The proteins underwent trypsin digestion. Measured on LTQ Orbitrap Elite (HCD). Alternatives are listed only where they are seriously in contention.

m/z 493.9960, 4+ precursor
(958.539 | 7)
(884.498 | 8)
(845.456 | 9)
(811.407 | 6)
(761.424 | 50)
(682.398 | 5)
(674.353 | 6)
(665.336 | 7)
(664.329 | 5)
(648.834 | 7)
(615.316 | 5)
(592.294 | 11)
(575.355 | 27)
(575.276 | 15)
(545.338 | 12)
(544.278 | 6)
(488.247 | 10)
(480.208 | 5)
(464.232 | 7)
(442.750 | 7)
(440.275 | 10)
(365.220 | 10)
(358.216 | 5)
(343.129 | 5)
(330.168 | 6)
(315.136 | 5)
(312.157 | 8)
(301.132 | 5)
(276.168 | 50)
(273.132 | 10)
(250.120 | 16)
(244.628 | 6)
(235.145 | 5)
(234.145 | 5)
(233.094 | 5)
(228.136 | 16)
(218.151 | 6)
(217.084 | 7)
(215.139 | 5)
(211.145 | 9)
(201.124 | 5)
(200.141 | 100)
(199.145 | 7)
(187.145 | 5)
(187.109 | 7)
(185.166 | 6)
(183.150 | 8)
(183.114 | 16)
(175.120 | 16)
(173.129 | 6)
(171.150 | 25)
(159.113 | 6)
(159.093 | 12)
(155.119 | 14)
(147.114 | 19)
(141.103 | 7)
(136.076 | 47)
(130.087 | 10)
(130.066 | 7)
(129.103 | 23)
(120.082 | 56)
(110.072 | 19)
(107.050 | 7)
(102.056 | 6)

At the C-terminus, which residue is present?
The residue is arginine (R).

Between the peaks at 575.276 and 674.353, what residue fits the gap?
The gap equals 99.077 and corresponds to valine (V), which has a residue mass of 99.068.

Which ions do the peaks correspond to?
m/z 102.056: immonium E
m/z 110.072: immonium H
m/z 136.076: immonium Y
m/z 159.093: immonium W
m/z 175.120: y1
m/z 244.628: y4++
m/z 250.120: a2
m/z 276.168: y2
m/z 488.247: y4
m/z 575.276: y5
m/z 592.294: y10++
m/z 648.834: y11++
m/z 674.353: y6
m/z 811.407: y7

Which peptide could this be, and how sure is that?
NYVNWLDKEHVSPDTR
Match confidence: confident, 99%

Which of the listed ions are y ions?
y1, y2, y4, y5, y6, y7, y10 and y11.

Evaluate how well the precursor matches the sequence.
The calculated value is m/z 493.9932, and the resulting error is +5.6 ppm.

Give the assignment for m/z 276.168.
m/z 276.168 = y2; the last 2 residues (TR), charge 1+.